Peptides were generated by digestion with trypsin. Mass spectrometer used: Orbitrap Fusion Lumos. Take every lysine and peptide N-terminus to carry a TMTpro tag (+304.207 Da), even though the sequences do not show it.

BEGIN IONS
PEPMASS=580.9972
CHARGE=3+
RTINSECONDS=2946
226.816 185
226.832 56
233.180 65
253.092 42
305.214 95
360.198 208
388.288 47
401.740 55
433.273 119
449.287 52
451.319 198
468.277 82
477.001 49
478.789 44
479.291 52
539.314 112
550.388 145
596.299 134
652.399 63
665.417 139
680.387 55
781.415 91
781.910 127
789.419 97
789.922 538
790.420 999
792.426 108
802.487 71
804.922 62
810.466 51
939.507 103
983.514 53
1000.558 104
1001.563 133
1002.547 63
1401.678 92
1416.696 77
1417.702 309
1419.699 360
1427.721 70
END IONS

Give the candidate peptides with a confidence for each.
YAIGTQ(deam)HDVK - 0.99

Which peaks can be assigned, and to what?
cleaved tag 305.214, y4 2+ 401.740, y1 451.319, b1 468.277, b2 539.314, y2 550.388, b8 2+ 596.299, b3 652.399, y3 665.417, b5 810.466, b6 939.507